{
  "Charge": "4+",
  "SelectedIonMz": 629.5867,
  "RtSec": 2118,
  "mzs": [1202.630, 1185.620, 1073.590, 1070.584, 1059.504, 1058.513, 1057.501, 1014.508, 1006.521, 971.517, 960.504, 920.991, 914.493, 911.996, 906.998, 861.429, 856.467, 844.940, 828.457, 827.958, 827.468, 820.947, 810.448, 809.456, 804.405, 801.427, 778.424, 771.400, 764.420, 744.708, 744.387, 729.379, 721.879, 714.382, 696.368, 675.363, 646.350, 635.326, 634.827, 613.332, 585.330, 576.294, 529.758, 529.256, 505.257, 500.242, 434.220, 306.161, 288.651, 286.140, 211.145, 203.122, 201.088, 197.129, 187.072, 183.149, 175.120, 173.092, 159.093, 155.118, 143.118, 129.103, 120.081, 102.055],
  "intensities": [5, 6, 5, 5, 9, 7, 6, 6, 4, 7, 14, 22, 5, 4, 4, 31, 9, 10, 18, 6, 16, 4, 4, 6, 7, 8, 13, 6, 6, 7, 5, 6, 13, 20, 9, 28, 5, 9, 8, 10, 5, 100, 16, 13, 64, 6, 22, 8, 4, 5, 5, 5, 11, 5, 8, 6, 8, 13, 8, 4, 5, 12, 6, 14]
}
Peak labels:
y1 +R: 175.12
y2 +M: 306.16
y3 +Q: 434.22
y4 +A: 505.26
y5 +A: 576.29
y5(2+): 288.65
y6 +V: 675.36
y7 +E: 804.41
y8 +G: 861.43
y9 +V: 960.50
y10 +L: 1073.59
y11 +E: 1202.63
y15(2+): 801.43
y16(2+) +S: 844.94
b2 +AE: 201.09
b6: 613.33
b7 +T: 714.38
b8 +I: 827.47
b9 +S: 914.49
b10 +G: 971.52
b11 +V: 1070.58
b12 +D: 1185.62
b14(2+) +KE: 721.88
b15(2+) +L: 778.42
b16(2+) +V: 827.96
b17(2+) +G: 856.47
b18(2+) +E: 920.99
b7-H2O: 696.37
b8-H2O: 809.46
a2: 173.09
internal-EG: 187.07
internal-VGE: 286.14
Imm-E: 102.06
Interpretation: AEGNKLTISGVDKELVGEVAAQMR - confident, 99%
PTMs: none
Elemental formula: C106H183N31O37S
Mass error: +2.6 ppm
Intensity explained: 71%
Backbone bonds with an ion: 19 of 23
Source protein: Large ribosomal subunit protein uL6 (rplF, Q72CG5)
Position in protein: 125-148
Taxon: Nitratidesulfovibrio vulgaris
Observed mass: 2514.318 Da
Order not shown by the fragments: A1-E2, G3-L6

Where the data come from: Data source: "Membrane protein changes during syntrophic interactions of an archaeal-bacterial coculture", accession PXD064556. The study covers Nitratidesulfovibrio vulgaris str. Hildenborough and Methanococcus maripaludis S2. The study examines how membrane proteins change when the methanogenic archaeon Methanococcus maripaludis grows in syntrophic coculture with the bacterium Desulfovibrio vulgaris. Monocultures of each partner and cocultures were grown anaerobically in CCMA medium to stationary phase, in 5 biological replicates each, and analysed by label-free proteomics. Conditions of this sample: material: whole cells; medium: CCMA medium, anaerobic, 37 °C; time: stationary phase. Digestion was done with trypsin. Spectra from Orbitrap Exploris 480, fragmentation method HCD.